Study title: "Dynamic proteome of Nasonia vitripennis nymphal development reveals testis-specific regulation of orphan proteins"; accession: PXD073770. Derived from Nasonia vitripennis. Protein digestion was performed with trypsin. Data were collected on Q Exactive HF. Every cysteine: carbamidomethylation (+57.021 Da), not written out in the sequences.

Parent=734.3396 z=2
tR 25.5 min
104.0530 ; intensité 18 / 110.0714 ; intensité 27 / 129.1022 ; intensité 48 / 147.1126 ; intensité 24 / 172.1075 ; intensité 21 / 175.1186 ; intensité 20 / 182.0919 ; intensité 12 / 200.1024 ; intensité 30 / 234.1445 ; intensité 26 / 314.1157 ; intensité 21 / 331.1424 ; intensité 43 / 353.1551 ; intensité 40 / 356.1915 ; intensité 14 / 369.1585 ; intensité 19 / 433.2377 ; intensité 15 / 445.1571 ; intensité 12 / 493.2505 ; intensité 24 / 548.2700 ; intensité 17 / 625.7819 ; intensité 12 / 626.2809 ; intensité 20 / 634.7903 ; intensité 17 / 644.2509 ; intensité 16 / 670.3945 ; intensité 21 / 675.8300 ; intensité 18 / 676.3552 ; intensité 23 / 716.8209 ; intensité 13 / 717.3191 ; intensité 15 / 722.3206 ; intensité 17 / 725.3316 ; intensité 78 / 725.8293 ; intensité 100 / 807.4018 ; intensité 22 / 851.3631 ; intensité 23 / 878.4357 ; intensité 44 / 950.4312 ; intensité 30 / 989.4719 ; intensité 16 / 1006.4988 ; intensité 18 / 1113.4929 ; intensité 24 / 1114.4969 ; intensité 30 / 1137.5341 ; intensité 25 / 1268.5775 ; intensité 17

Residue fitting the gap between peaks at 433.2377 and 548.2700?
The gap is 115.0323, which matches aspartate (D), residue mass 115.0269.

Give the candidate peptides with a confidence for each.
QAMMQAMKDQASK
Chance of being right: 99%

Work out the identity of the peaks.
| m/z | ion |
|---|---|
| 104.0530 | immonium M |
| 129.1022 | y1-H2O |
| 147.1126 | y1 |
| 172.1075 | a2 |
| 182.0919 | b2-H2O |
| 200.1024 | b2 |
| 234.1445 | y2 |
| 314.1157 | b3-NH3 |
| 331.1424 | b3 |
| 433.2377 | y4 |
| 445.1571 | b4-NH3 |
| 548.2700 | y5 |
| 625.7819 | y11-H2O²⁺ |
| 626.2809 | y11-NH3²⁺ |
| 634.7903 | y11²⁺ |
| 644.2509 | b6-NH3 |
| 676.3552 | y6 |
| 725.3316 | precursor-H2O²⁺ |
| 725.8293 | precursor-NH3²⁺ |
| 807.4018 | y7 |
| 878.4357 | y8 |
| 989.4719 | y9-NH3 |
| 1006.4988 | y9 |
| 1137.5341 | y10 |
| 1268.5775 | y11 |